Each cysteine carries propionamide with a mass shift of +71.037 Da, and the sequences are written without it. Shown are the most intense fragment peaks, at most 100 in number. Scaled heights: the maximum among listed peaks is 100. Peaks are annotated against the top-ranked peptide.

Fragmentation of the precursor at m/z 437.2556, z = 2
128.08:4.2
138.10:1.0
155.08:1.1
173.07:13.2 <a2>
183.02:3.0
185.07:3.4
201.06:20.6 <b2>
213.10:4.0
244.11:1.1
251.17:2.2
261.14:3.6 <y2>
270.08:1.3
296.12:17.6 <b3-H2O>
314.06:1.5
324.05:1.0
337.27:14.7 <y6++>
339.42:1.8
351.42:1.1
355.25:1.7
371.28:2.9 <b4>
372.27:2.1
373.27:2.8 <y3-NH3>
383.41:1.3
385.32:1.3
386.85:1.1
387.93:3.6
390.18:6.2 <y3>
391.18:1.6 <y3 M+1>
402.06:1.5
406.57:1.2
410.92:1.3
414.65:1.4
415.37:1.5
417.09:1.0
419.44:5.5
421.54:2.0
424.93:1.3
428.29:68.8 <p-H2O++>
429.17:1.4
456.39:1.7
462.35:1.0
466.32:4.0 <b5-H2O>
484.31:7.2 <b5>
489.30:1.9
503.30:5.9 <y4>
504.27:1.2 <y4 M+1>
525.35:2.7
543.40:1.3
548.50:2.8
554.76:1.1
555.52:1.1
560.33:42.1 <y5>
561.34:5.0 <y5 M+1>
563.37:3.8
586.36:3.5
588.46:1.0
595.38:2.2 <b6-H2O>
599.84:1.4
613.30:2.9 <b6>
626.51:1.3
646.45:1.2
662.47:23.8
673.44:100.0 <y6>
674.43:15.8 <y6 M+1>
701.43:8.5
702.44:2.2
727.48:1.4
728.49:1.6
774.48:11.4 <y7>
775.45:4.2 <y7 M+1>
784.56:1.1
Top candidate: VTLGLENK
Posterior probability: 80%
Could also be: VTLGIENK [20%]
I/L variants: identical fragment masses.

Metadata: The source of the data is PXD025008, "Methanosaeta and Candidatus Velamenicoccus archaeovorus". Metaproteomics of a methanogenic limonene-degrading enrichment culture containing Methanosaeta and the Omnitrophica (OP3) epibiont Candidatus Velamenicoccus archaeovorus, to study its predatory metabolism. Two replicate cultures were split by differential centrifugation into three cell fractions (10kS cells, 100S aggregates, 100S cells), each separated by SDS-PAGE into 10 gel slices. Sample details: run type: fraction series; organism: Methanosaeta and Candidatus Velamenicoccus archaeovorus (enrichment culture); material: cells; medium: methanogenic medium with limonene as carbon source; extract: 10 000 S pellet (10kS cells); fraction: gel slice 04. Protease used: trypsin. These are CID spectra acquired on LTQ Orbitrap Velos. MS2 resolution: low (0.5 m/z tolerance).